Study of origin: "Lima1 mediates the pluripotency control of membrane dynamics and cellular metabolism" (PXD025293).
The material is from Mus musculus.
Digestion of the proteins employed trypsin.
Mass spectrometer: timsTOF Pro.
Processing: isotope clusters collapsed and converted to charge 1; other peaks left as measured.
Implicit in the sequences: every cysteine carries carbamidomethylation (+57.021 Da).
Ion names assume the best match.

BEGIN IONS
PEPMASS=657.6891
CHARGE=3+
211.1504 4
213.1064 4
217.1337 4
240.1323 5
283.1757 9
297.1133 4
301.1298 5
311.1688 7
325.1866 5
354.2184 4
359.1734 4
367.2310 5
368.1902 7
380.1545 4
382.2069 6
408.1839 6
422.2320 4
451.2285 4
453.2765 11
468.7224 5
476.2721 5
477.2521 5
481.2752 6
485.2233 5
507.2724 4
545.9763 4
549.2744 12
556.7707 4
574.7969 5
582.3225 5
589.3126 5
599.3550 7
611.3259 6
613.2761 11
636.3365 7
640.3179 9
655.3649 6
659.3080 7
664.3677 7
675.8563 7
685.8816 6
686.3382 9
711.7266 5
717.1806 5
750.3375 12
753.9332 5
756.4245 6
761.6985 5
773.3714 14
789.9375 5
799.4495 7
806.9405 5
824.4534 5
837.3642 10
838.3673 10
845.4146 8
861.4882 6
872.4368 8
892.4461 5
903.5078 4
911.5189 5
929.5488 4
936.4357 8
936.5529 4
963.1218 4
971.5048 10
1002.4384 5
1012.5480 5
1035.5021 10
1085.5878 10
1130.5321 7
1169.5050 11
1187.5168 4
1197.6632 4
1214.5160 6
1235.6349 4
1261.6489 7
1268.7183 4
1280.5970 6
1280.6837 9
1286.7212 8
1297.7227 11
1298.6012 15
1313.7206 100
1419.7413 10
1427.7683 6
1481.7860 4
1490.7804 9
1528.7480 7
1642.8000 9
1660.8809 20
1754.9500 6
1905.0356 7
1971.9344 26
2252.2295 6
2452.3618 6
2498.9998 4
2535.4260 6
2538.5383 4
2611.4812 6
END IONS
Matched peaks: a4+ (283.1757), b4+ (311.1688), b5+ (368.1902), y8++ (468.7224), b6+ (481.2752), y3+ (485.2233), y5-CH4SO+ (549.2744), y10++ (574.7969), y5+ (613.2761), y6-CH4SO+ (686.3382), y6+ (750.3375), y7-CH4SO+ (773.3714), y7+ (837.3642), y7+ isotope (838.3673), y8-CH4SO+ (872.4368), y8+ (936.4357), b11+ (936.5529), y9-CH4SO+ (971.5048), y9+ (1035.5021), y13+ (1419.7413), y14+ (1490.7804), y16+ (1660.8809)
Best match: GGT[-18.0106]LGLAASILVVSHGAYM[+15.9949]R
Reliability: probable, 85%
Chemical formula: C87H143N25O25S | Calculated monoisotopic mass: 1970.0408 Da | Cleavages seen: 11 of 19 | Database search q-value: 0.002 | Protein: Fructose-2,6-bisphosphatase TIGAR (Tigar, Q8BZA9) | Neutral mass: 1970.045 Da | Order not fixed by the main ion series: G1-L4, A8-I10, G16-A17, Y18-R20